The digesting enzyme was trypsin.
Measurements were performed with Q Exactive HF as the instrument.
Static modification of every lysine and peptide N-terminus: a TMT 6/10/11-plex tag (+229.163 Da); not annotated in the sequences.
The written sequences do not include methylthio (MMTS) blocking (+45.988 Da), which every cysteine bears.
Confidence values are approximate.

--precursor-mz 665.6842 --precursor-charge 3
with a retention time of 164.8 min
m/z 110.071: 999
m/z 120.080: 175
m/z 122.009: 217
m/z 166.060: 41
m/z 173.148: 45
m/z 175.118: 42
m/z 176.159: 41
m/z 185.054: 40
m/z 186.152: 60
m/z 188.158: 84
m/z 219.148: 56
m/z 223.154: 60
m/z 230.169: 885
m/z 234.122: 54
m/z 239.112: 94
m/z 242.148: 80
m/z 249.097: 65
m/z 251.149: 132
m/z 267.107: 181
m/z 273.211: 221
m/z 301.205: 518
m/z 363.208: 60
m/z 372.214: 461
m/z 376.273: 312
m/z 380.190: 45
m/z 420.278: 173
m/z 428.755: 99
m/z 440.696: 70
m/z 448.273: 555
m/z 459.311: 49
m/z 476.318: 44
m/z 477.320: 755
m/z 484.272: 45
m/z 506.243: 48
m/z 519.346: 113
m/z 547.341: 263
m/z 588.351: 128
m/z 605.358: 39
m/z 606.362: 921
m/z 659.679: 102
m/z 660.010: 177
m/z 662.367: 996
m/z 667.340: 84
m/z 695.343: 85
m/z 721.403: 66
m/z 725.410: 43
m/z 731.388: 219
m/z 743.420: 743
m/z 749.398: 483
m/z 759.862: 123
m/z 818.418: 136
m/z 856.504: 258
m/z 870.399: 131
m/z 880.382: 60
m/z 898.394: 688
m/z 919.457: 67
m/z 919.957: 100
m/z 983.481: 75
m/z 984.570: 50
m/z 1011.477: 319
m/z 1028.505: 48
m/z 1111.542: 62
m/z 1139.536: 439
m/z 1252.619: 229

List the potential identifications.
AFVDSCLQLHETK 0.99

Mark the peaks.
110.071 [imm(H)], 120.080 [imm(F)], 223.154 [int. LH-CO], 230.169 [intact tag], 239.112 [int. HE-CO], 242.148 [int. LQ], 249.097 [int. HE-H2O], 251.149 [int. LH], 267.107 [int. HE], 273.211 [a1], 301.205 [b1], 363.208 [y4-H2O^2], 372.214 [y4^2], 376.273 [y1], 380.190 [int. LHE], 420.278 [a2], 428.755 [y5^2], 448.273 [b2], 459.311 [y2-H2O], 477.320 [y2], 484.272 [y6-NH3^2], 519.346 [a3], 547.341 [b3], 588.351 [y3-H2O], 606.362 [y3], 659.679 [precursor-H2O^3], 660.010 [precursor-NH3^3], 662.367 [b4], 667.340 [y9^2], 695.343 [b10^2], 721.403 [a5], 725.410 [y4-H2O], 731.388 [b5-H2O], 743.420 [y4], 749.398 [b5], 759.862 [b11^2], 856.504 [y5], 870.399 [a6], 880.382 [b6-H2O], 898.394 [b6], 983.481 [a7], 984.570 [y6], 1011.477 [b7], 1111.542 [a8], 1139.536 [b8], 1252.619 [b9]

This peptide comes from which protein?
Long-chain specific acyl-CoA dehydrogenase, mitochondrial (Acadl, P51174, Mus musculus), residues 346 to 358 (other genes whose proteins hold it: 1).

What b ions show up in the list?
b1, b2, b3, b4, b5, b6, b7, b8, b9, b10 and b11.

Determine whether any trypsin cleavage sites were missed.
Missed sites: 0.